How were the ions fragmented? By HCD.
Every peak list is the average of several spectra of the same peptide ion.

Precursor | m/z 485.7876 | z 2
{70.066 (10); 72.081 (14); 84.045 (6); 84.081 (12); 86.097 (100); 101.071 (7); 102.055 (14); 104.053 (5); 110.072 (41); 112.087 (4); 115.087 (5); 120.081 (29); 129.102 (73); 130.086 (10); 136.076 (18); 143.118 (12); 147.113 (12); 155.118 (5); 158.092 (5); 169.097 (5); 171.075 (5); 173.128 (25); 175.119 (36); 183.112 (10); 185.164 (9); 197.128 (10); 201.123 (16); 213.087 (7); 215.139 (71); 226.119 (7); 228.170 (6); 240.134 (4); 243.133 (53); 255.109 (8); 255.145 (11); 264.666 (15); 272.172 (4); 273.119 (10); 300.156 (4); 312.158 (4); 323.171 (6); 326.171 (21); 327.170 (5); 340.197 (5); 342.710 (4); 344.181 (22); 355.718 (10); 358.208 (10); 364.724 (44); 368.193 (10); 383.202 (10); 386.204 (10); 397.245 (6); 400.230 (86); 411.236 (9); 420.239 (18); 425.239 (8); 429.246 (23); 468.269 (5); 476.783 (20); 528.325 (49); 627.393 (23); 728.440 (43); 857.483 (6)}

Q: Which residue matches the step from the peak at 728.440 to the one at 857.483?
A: With a residue mass of 129.043, glutamate (E) matches the gap of 129.043.

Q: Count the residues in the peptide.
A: Residue count: 8.

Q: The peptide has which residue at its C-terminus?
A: Arginine, written R.

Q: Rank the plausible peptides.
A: LETVKPQR
Probability: 99%

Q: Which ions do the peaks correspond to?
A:
70.07 imm. P
72.08 imm. V
84.05 imm. E-H2O
84.08 imm. K-NH3
86.10 imm. L/I
101.07 imm. Q
102.06 imm. E
112.09 imm. R-NH3
158.09 y1-NH3
173.13 TV-CO internal
175.12 y1
183.11 TV-H2O internal
201.12 TV internal
215.14 a2
226.12 PQ internal
228.17 VK internal
243.13 b2
264.67 y4²⁺
326.17 b3-H2O
327.17 b3-H2O+i
344.18 b3
355.72 y6-H2O²⁺
364.72 y6²⁺
383.20 y3-NH3
400.23 y3
420.24 y7-H2O²⁺
425.24 b4-H2O
429.25 y7²⁺
476.78 precursor-H2O²⁺
528.33 y4
627.39 y5
728.44 y6
857.48 y7

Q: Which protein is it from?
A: Leucine-specific-binding protein (livK, P04816), residues 156 to 163.

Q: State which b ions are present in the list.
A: b2 and b3.

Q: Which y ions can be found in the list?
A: y1, y3, y4, y5, y6 and y7.